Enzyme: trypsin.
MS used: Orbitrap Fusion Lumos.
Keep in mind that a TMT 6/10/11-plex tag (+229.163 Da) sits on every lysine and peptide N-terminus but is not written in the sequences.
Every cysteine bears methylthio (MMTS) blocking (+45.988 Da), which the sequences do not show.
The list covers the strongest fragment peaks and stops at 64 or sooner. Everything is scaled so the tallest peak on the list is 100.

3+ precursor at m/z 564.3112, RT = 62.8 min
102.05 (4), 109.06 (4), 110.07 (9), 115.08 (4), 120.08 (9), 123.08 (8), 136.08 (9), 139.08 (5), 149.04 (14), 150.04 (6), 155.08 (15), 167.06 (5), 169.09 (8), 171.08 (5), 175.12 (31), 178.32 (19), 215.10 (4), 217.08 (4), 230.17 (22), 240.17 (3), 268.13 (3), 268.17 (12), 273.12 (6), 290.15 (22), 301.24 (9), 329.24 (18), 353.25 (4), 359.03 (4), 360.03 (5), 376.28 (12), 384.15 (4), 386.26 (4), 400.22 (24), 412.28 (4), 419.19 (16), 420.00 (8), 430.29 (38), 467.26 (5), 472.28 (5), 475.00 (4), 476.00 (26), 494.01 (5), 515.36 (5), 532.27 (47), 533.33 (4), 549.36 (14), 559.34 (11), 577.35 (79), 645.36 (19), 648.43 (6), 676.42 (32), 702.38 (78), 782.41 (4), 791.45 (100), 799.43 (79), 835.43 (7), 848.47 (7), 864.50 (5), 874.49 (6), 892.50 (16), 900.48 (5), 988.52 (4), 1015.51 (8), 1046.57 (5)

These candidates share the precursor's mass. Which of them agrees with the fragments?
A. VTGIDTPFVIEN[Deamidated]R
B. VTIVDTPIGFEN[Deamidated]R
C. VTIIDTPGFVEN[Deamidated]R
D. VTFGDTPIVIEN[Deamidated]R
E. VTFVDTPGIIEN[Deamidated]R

VTFVDTPGIIEN[Deamidated]R, candidate E. b and y ions matched: 6 for A, 5 for B, 5 for C, 7 for D and 17 for E.

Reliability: 99%
Assignments: {"175.12": "y1", "290.15": "y2", "419.19": "y3", "532.27": "y4", "645.36": "y5", "702.38": "y6", "799.43": "y7", "400.22": "y7^2", "900.48": "y8", "1015.51": "y9", "329.24": "b1", "430.29": "b2", "577.35": "b3", "676.42": "b4", "791.45": "b5", "892.50": "b6", "1046.57": "b8", "273.12": "y2-NH3", "782.41": "y7-NH3", "412.28": "b2-H2O", "559.34": "b3-H2O", "874.49": "b6-H2O", "301.24": "a1", "549.36": "a3", "648.43": "a4", "864.50": "a6", "155.08": "internal PG", "215.10": "internal VD", "217.08": "internal DT", "268.17": "internal PGI", "102.05": "imm(E)", "120.08": "imm(F)", "230.17": "cleaved tag"}